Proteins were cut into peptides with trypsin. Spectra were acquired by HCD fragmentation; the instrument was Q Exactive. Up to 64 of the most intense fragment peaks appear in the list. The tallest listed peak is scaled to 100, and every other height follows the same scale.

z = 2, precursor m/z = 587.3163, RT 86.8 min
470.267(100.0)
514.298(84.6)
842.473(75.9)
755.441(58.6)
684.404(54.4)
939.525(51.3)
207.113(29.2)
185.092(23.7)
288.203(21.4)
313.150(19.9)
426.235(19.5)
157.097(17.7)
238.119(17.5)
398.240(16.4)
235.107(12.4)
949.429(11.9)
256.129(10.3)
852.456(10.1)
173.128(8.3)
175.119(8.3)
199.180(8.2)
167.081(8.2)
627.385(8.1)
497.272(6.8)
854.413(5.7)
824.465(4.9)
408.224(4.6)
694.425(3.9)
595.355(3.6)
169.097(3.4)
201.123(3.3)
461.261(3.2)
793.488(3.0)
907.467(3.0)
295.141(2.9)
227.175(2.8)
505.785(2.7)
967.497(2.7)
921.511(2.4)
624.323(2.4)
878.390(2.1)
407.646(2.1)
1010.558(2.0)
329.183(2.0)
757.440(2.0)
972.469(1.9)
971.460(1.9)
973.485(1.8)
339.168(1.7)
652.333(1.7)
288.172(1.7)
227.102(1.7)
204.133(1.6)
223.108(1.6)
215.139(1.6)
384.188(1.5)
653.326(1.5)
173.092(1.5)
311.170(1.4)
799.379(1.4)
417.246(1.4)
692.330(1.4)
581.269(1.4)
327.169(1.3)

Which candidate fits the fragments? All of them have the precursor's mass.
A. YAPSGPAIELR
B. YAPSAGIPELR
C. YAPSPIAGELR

Option B.

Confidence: 0.99
Ions assigned: 175.119 y1 +R | 288.203 y2 +L | 417.246 y3 +E | 514.298 y4 +P | 627.385 y5 +I | 684.404 y6 +G | 755.441 y7 +A | 842.473 y8 +S | 939.525 y9 +P | 470.267 y9++ | 1010.558 y10 +A | 505.785 y10++ | 235.107 b2 +YA | 497.272 y4-NH3 | 824.465 y8-H2O | 921.511 y9-H2O | 461.261 y9-H2O++ | 207.113 a2 | 157.097 int. PS-CO | 167.081 int. PS-H2O | 169.097 int. AP | 185.092 int. PS | 227.102 int. PE | 238.119 int. APS-H2O | 256.129 int. APS | 313.150 int. PSAG | 329.183 int. SAGI | 426.235 int. PSAGI